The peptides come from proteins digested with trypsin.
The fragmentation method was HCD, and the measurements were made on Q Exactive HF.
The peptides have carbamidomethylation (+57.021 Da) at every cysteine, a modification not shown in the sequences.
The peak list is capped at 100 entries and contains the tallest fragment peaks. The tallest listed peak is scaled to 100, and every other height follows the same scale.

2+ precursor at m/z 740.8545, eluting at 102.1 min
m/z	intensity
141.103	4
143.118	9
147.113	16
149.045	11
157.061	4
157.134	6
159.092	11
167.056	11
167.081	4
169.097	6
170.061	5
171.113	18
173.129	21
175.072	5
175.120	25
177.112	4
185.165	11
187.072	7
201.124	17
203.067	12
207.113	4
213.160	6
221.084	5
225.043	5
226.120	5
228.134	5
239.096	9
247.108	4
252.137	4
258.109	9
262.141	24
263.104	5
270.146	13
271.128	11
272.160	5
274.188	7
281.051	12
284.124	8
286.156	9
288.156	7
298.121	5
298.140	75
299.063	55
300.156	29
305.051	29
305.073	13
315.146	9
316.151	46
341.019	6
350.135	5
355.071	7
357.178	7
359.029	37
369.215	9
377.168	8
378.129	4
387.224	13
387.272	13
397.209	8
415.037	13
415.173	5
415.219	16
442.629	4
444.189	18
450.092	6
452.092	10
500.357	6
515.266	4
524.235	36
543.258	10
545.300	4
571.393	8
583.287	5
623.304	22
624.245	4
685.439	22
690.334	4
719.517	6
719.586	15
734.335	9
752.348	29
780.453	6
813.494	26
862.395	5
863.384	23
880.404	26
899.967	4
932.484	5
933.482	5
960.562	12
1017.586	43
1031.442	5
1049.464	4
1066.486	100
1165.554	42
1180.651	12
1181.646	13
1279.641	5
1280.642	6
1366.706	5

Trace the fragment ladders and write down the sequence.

With m/z 740.8545 and charge 2+, the precursor has a neutral mass of 1479.694 Da.

The y ladder begins at 19.018 (water plus a proton) and is read from the C-terminus:
y1 147.113: +128.095 = K
y2 262.141: +115.028 = D
y3 377.168: +115.027 = D
y4 524.235: +147.067 = F
y5 623.304: +99.069 = V
y6 752.348: +129.044 = E
y7 880.404: +128.056 = Q
y8 1066.486: +186.082 = W
y9 1165.554: +99.068 = V
The gap from the last y ion to the whole peptide (MH+) is 315.15, which corresponds to a gap (residues unknown)

Start at 1.007 (a proton) and follow the b series from the N-terminus:
b2 203.067: +202.060 = a gap, perhaps A + M, or D + S
b3 316.151: +113.084 = L/I
b4 415.219: +99.068 = V

Putting the steps together: <gap 202.060>LVWQEVFDDK. This is not a full sequence. L is written for L/I.

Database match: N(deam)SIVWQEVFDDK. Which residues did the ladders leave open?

202.060: N(deam)S, 202.059 by calculation
The peptide's calculated mass is 1479.688 Da.

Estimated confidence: 0.99
Interpreted peaks: 147.113 (y1) | 262.141 (y2) | 377.168 (y3) | 524.235 (y4) | 623.304 (y5) | 752.348 (y6) | 880.404 (y7) | 1066.486 (y8) | 1165.554 (y9) | 203.067 (b2) | 316.151 (b3) | 415.219 (b4) | 734.335 (y6-18) | 862.395 (y7-18) | 863.384 (y7-17) | 1049.464 (y8-17) | 298.140 (b3-18) | 397.209 (b4-18) | 175.072 (a2) | 288.156 (a3) | 387.224 (a4) | 357.178 (internal QEV) | 378.129 (internal FDD) | 444.189 (internal WQE) | 543.258 (internal VWQE) | 159.092 (imm. W)